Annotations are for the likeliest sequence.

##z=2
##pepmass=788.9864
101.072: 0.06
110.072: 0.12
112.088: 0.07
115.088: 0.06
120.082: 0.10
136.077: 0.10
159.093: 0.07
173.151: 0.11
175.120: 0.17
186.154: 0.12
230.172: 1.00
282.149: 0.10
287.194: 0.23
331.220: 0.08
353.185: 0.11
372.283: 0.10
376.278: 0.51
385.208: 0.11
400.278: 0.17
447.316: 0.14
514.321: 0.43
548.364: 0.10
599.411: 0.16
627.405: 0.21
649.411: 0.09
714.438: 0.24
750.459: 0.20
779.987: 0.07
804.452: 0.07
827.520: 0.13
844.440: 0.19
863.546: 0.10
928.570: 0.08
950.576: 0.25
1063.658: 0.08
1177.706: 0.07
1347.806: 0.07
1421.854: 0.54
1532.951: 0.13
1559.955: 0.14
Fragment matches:
y1	376.278
y2	447.316
y3	548.364
y4	649.411
y5	750.459
y6	863.546
y7	950.576
y8	1063.658
y9	1177.706
b1	287.194
b2	400.278
b3	514.321
b4	627.405
b5	714.438
b6	827.520
b7	928.570
a2	372.283
a4	599.411
precursor-18^2	779.987
cleaved tag	230.172
Assignment: [TMT6plex]-GLNISITTTAK[TMT6plex]
Confidence: firm, 99%
Alternative assignments: none
Modifications: a TMT 6/10/11-plex tag on the N-terminus and a TMT 6/10/11-plex tag on K11; Formula: C64[13C]8H127N15[15N]2O21; Share of listed intensity explained: 64%; From protein: Large ribosomal subunit protein uL5 (rplE, Q0K631); Location: 152-162; Observed mass: 1575.958 Da; Order not fixed by the main ion series: none

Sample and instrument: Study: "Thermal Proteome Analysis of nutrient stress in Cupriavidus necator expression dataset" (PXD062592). Biological source: Cupriavidus necator H16. Sample conditions: strain: H16; material: cells. The proteins underwent trypsin digestion. Instrument | Q Exactive. Note that fragments of known charge are reported as if singly charged.